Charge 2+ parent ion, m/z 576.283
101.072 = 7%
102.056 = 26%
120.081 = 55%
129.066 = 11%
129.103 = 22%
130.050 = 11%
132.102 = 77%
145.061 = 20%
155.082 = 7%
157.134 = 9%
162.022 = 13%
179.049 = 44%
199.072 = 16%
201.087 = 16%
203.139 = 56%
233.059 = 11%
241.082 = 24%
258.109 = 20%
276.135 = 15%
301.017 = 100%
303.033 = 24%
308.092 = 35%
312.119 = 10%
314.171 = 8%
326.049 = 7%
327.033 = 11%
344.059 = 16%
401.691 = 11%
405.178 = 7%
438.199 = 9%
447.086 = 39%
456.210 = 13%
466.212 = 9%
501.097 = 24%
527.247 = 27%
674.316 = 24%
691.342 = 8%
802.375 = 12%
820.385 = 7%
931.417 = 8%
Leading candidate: ESKEAFQEAL
How sure: 90%
Modifications: none; Elemental formula: C50H78N12O19; Calculated monoisotopic mass: 1150.5506 Da; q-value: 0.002; From protein: Thioredoxin (Txn, P10639); Protein positions: 6-15; Organism: Mus musculus; Order not fixed by the main ion series: E1-Q7
Identified fragments: imm(Q) (101.072); a1 (102.056); imm(F) (120.081); y1 (132.102); b2-H2O (199.072); int. EA (201.087); y2 (203.139); int. QE (258.109); int. FQ (276.135); y3-H2O (314.171); b7-H2O^2 (401.691); int. FQE (405.178); b4-H2O (456.210); b8-H2O^2 (466.212); b5-H2O (527.247); b6-H2O (674.316); b7-H2O (802.375); b7 (820.385); b8-H2O (931.417)

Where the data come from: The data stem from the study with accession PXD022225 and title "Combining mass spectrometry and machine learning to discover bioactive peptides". Species: Mus musculus. Sample conditions: material: liver; strain: C57BL/KS; genotype: Lepr db/+; health: lean control; time: age 15 weeks. Sample preparation did not include digestion with a protease. Fragmentation type: HCD.